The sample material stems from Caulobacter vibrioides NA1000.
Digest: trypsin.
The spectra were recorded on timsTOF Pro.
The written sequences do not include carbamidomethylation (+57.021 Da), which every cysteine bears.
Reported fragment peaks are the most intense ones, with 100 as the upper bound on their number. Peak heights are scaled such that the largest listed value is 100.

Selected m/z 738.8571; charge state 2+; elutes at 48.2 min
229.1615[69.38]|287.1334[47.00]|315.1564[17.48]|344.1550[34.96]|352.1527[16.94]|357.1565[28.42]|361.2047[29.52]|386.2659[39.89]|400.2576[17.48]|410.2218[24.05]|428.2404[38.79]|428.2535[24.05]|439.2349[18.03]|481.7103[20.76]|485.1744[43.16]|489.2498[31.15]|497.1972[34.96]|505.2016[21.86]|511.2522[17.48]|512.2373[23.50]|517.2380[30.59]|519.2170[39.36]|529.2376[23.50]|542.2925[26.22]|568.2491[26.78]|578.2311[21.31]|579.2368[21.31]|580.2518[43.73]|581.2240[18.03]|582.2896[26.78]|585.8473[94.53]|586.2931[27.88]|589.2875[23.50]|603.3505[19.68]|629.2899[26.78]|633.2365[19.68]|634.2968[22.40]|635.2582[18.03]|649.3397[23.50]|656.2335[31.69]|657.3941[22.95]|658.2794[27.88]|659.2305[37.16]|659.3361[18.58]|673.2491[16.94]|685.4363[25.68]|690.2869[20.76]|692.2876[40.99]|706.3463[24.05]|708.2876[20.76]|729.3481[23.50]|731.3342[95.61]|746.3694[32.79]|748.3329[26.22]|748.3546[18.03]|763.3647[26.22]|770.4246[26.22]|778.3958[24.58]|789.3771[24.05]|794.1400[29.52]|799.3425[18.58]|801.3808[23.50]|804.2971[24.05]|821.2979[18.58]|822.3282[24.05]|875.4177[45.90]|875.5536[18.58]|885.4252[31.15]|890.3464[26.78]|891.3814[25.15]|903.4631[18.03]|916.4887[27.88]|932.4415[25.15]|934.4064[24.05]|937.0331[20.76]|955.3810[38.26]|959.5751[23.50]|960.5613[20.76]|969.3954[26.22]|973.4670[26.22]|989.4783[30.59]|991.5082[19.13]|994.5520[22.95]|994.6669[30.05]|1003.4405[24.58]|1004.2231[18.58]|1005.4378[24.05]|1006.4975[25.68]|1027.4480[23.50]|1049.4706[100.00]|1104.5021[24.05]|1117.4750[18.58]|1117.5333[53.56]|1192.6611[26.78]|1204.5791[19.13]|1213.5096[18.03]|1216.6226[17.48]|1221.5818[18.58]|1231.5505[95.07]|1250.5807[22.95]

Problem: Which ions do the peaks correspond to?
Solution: 731.3342: y7+; 1049.4706: y10+; 428.2535: b5+; 542.2925: b6+; 746.3694: b8+; 875.4177: b9+; 932.4415: b10+; 989.4783: b11+; 1117.5333: b12+; 582.2896: b7-NH3+; 729.3481: b8-NH3+; 1231.5505: b13-NH3+; 400.2576: a5+

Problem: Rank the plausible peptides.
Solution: SGVAINGFEGGQMPL [98%]

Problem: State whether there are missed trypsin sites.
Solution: No site was missed.

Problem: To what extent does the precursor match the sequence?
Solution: Compared with the calculated m/z (738.8612), the error amounts to -5.6 ppm.

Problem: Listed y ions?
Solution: y7 and y10.